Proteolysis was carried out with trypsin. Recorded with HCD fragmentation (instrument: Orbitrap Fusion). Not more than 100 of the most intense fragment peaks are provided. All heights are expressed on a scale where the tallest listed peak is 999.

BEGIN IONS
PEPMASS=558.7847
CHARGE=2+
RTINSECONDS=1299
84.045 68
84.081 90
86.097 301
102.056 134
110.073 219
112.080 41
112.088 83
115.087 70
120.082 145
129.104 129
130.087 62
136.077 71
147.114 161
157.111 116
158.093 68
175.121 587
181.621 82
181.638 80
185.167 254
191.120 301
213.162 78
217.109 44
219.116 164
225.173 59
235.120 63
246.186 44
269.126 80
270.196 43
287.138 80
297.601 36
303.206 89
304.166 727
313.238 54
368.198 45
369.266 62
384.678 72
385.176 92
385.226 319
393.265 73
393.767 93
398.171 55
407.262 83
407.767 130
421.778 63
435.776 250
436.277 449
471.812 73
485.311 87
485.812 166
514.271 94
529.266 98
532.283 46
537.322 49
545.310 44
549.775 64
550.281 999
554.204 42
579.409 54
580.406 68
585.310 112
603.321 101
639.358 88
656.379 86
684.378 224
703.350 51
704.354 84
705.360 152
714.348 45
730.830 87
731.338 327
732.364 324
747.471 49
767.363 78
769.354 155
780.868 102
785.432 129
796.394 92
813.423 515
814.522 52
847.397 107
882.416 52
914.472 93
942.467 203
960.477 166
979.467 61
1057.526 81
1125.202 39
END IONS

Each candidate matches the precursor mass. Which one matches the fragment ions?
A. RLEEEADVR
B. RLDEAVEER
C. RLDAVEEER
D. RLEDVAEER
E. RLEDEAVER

(B)
Matched b and y ions by option: 4 for A, 13 for B, 9 for C, 9 for D and 9 for E.

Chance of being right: 99%
Ion assignments:
m/z 175.121: y1 +R
m/z 304.166: y2 +E
m/z 532.283: y4 +VE
m/z 603.321: y5 +A
m/z 732.364: y6 +E
m/z 847.397: y7 +D
m/z 960.477: y8 +L
m/z 270.196: b2 +RL
m/z 385.226: b3 +D
m/z 514.271: b4 +E
m/z 585.310: b5 +A
m/z 684.378: b6 +V
m/z 813.423: b7 +E
m/z 942.467: b8 +E
m/z 157.111: y1-H2O
m/z 158.093: y1-NH3
m/z 287.138: y2-NH3
m/z 714.348: y6-H2O
m/z 368.198: b3-NH3
m/z 796.394: b7-NH3
m/z 656.379: a6
m/z 785.432: a7
m/z 914.472: a8
m/z 550.281: precursor-NH3^2+
m/z 84.045: immonium E-H2O
m/z 86.097: immonium L/I
m/z 102.056: immonium E
m/z 112.088: immonium R-NH3